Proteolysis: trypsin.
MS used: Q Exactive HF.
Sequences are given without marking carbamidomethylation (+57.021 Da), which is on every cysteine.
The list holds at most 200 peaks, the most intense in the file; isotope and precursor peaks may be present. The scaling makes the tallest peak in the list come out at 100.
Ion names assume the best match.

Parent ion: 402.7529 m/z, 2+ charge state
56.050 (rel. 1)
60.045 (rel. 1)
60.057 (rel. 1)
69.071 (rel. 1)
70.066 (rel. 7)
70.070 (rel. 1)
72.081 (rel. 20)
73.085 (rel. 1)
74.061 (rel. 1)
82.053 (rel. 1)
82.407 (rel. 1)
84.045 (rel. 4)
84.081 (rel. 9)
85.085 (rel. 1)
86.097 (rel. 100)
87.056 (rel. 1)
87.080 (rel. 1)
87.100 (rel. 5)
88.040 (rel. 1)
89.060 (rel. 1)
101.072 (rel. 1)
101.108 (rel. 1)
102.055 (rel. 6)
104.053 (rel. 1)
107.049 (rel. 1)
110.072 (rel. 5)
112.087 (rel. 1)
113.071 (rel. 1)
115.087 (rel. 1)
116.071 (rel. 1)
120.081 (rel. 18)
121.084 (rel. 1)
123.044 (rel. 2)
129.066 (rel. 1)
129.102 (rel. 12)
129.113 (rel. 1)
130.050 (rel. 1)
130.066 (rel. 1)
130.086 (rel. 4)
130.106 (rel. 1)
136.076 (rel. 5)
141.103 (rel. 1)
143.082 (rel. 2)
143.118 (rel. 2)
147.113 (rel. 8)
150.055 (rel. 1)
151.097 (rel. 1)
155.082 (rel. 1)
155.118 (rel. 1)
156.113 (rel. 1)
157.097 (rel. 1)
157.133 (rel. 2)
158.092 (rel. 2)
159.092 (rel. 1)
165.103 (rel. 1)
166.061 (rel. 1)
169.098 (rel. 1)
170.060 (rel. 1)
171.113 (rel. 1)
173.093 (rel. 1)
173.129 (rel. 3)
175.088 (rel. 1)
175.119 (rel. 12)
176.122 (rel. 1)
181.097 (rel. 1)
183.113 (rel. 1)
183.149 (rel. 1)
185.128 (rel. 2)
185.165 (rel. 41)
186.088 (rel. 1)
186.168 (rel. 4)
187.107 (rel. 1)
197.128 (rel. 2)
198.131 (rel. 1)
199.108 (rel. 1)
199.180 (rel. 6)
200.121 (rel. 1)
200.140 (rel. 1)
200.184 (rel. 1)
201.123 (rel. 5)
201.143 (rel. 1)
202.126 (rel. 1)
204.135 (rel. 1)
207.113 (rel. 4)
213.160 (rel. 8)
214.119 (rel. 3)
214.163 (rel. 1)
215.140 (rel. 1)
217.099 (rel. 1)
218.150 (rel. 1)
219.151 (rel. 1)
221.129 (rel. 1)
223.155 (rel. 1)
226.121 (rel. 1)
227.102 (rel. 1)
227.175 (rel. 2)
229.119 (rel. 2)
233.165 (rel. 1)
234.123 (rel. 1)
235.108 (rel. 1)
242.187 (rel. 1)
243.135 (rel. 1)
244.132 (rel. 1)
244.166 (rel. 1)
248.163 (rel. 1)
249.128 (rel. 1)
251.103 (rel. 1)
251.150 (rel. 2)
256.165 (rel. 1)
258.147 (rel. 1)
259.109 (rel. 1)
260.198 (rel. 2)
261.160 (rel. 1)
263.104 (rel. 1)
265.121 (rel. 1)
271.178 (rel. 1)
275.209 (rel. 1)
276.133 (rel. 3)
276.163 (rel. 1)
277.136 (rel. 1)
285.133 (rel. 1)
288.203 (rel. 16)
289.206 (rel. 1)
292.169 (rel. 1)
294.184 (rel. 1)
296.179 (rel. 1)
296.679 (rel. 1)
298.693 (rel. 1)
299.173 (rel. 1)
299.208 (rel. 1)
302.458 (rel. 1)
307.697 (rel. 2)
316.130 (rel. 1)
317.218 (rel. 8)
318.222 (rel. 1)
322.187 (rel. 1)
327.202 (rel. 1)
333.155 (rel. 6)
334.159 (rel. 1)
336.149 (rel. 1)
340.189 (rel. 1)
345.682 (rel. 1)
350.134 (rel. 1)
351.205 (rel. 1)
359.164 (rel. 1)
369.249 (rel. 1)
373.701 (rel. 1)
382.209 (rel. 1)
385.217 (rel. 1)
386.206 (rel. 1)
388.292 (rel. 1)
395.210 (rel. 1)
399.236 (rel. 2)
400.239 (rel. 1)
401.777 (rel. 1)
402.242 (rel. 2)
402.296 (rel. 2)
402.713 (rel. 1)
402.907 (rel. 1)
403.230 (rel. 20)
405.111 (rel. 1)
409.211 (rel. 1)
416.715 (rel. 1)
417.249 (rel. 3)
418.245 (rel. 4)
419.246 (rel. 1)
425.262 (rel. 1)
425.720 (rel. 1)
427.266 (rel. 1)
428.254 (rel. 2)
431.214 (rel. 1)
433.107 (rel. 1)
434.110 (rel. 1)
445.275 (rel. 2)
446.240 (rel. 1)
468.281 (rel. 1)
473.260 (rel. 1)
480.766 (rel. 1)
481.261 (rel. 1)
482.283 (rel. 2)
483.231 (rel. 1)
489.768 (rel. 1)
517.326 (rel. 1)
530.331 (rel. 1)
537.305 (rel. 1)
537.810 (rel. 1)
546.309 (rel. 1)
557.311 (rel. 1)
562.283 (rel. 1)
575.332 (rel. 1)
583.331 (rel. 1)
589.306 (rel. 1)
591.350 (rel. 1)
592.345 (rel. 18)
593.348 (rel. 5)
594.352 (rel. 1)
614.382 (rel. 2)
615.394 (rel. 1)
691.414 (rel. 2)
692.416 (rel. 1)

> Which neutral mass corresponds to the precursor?
The value is 803.491 Da, the product of (m/z − 1.00728) and 2.

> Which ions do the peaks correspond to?
147.113 is y1 +K | 260.198 is y2 +L | 317.218 is y3 +G | 445.275 is y4 +Q | 592.345 is y5 +F | 691.414 is y6 +V | 213.160 is b2 +LV | 129.102 is y1-H2O | 130.086 is y1-NH3 | 242.187 is y2-H2O | 299.208 is y3-H2O | 427.266 is y4-H2O | 428.254 is y4-NH3 | 185.165 is a2 | 143.118 is internal-GL-CO | 158.092 is internal-QG-CO | 171.113 is internal-GL | 186.088 is internal-QG | 276.133 is internal-FQ | 299.173 is internal-QGL | 333.155 is internal-FQG | 446.240 is internal-FQGL | 72.081 is immonium V | 84.045 is immonium Q-NH3 | 84.081 is immonium K-NH3 | 86.097 is immonium L/I | 101.072 is immonium Q | 101.108 is immonium K | 120.081 is immonium F | 73.085 is immonium V isotope | 85.085 is immonium K-NH3 isotope | 87.100 is immonium L/I isotope | 121.084 is immonium F isotope | 186.168 is a2 isotope | 214.163 is b2 isotope | 277.136 is internal-FQ isotope | 318.222 is y3 isotope | 334.159 is internal-FQG isotope | 593.348 is y5 isotope | 594.352 is y5 2nd isotope | 692.416 is y6 isotope

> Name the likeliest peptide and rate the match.
LVFQGLK
Chance of being right: 99%
Alternatives: none

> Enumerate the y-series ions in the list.
y1, y2, y3, y4, y5 and y6.

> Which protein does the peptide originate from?
1-phosphatidylinositol 4,5-bisphosphate phosphodiesterase (A0A7M7HA58), residues 182 to 188; the same sequence is also encoded elsewhere (other genes: 2).